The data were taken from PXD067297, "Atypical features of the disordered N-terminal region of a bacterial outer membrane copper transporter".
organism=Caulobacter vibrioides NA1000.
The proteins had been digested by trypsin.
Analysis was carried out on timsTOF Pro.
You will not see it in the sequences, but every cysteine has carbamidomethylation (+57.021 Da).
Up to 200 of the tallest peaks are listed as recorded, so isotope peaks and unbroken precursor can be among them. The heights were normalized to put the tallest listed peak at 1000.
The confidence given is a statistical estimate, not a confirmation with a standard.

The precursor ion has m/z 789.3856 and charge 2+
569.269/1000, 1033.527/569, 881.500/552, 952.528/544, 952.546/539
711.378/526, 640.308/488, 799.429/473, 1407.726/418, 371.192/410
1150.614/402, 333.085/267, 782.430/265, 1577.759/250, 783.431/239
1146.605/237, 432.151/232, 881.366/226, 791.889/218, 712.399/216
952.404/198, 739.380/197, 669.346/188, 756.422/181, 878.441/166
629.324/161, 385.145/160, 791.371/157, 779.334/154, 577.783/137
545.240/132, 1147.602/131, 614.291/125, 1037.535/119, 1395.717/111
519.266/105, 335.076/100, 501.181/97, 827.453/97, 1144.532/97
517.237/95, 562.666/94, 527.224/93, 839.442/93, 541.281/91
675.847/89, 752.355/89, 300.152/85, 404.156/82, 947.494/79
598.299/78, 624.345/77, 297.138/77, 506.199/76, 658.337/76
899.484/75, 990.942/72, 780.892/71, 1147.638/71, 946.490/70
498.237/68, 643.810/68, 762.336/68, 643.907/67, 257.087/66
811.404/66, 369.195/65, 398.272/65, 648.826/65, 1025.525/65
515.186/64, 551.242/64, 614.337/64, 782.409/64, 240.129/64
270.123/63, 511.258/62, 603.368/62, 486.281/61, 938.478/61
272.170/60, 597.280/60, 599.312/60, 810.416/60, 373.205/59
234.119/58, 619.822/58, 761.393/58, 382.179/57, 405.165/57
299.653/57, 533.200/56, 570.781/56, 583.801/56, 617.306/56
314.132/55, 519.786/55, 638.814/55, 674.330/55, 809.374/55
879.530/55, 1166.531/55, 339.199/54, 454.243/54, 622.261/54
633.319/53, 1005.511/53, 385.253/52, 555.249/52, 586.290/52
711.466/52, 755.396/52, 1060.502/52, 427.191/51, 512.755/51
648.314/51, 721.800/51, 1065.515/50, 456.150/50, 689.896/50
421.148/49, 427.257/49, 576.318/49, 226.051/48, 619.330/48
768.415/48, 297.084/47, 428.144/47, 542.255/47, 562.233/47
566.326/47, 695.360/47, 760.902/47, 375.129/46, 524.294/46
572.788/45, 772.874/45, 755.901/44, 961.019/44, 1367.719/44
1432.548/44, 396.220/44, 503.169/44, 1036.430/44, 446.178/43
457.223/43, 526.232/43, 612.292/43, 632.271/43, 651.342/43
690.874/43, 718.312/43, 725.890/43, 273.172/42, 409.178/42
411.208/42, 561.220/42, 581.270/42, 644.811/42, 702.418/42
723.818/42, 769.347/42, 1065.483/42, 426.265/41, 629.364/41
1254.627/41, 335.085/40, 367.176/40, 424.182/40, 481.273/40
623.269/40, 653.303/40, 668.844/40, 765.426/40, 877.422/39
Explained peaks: {"272.170": "y2", "385.253": "y3", "629.324": "y5", "799.429": "y7", "946.490": "y8", "1033.527": "y9", "1146.605": "y10", "333.085": "b3", "432.151": "b4", "545.240": "b5", "632.271": "b6", "779.334": "b7", "612.292": "y5-NH3", "782.409": "y7-NH3", "614.337": "y11-H2O(2+)", "752.355": "y13-NH3(2+)", "527.224": "b5-H2O", "404.156": "a4", "1577.759": "precursor", "947.494": "y8 iso1", "1147.602": "y10 iso1"}
Best candidate: GCDVISFGLDEIPR
Chance of being right: 0.99
Elemental formula: C68H108N18O23S
Calculated mass: 1576.7555 Da
Precursor mass error: +0.7 ppm
Bond coverage: 8 of 13
Precursor neutral mass: 1576.757 Da
Order taken from the database: G1-D3, G8-L9, D10-E11, P13-R14